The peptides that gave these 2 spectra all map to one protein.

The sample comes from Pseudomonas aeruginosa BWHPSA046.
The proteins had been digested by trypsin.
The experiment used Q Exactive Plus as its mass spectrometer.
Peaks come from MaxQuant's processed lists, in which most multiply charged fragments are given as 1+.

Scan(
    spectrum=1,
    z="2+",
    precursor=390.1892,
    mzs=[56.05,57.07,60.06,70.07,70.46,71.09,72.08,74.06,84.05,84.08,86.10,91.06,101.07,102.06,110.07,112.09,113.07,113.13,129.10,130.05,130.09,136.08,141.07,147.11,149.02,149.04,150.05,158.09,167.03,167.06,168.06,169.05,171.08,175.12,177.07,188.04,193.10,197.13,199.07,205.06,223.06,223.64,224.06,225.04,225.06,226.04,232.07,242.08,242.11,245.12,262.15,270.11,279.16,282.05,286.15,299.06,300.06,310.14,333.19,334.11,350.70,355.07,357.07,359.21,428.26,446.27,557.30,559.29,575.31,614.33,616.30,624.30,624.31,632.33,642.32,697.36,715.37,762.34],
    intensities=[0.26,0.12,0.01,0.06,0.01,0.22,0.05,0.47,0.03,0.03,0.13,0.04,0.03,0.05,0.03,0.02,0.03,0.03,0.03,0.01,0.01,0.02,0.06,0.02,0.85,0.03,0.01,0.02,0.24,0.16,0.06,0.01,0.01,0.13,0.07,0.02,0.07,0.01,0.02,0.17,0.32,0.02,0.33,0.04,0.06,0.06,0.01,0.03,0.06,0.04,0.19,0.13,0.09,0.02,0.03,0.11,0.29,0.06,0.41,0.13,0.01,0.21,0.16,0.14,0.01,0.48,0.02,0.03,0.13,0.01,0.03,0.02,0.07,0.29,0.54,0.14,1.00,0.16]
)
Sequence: M(ox)GELASR
Probability correct: 99%
What each peak is:
| m/z | ion |
|---|---|
| 84.05 | imm E-H2O |
| 86.10 | imm L/I |
| 102.06 | imm E |
| 112.09 | imm R-NH3 |
| 141.07 | b2-CH4SO |
| 158.09 | y1-NH3 |
| 175.12 | y1 |
| 177.07 | a2 |
| 205.06 | b2 |
| 223.64 | y4^2 |
| 245.12 | y2-NH3 |
| 262.15 | y2 |
| 270.11 | b3-CH4SO |
| 279.16 | y5-H2O^2 |
| 333.19 | y3 |
| 334.11 | b3 |
| 428.26 | y4-H2O |
| 446.27 | y4 |
| 557.30 | y5-H2O |
| 575.31 | y5 |
| 614.33 | y6-H2O |
| 632.33 | y6 |

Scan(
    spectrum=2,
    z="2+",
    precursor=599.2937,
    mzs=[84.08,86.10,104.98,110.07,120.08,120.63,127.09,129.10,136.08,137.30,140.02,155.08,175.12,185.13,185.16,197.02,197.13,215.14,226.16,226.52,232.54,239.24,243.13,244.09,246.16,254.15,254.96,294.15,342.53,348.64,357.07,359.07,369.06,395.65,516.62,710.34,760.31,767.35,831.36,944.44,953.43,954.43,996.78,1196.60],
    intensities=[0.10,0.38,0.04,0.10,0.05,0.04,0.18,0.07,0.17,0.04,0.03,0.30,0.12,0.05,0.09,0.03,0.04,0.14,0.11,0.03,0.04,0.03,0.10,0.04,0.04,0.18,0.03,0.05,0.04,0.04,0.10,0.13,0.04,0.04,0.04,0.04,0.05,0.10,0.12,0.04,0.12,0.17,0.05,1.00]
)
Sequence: GPVIASTDYM(ox)K
Probability correct: 99%
What each peak is:
| m/z | ion |
|---|---|
| 84.08 | imm K-NH3 |
| 86.10 | imm L/I |
| 127.09 | a2 |
| 129.10 | y1-H2O |
| 136.08 | imm Y |
| 155.08 | b2 |
| 226.16 | a3 |
| 254.15 | b3 |
| 294.15 | y2 |
| 760.31 | y6 |
| 767.35 | y7-CH4SO |
| 831.36 | y7 |
| 944.44 | y8 |

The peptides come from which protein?
Pyruvate dehydrogenase E1 component (aceE, Q59637).

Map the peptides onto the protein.
MGELASR (35-41), GPVIASTDYMK (791-801).

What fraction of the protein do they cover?
covered=18; length=882 residues; coverage=2%